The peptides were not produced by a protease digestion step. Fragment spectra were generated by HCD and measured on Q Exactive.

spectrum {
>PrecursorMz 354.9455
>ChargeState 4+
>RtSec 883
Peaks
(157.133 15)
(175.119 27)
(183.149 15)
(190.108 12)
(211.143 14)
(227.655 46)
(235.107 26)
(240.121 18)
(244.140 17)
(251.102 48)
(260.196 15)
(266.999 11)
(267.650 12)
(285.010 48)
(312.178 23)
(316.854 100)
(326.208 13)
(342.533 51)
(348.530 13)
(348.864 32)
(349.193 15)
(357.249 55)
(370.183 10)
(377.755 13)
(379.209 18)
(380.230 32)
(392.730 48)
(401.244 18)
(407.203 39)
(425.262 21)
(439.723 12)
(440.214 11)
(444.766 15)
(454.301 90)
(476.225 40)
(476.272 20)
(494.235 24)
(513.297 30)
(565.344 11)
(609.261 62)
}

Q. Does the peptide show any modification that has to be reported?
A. No, nothing to report.

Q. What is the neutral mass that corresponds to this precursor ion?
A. Neutral mass: 1415.753 Da; formula: (m/z − 1.00728) × 4.

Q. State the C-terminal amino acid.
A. Arginine [R].

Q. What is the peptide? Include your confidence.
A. DYLHRHGIIHR
Confidence in the match: 0.99

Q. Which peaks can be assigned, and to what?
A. 175.12 y1, 251.10 a2, 312.18 y2, 342.53 y8+++, 380.23 y9+++, 425.26 y3, 440.21 b7++, 444.77 y7++, 513.30 y8++

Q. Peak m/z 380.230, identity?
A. m/z 380.230 is y9+++: the last 9 residues (LHRHGIIHR), charge 3+.

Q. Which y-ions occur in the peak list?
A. y1, y2, y3, y7, y8 and y9.

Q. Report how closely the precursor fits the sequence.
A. The deviation from the calculated m/z of 354.9456 is -0.4 ppm.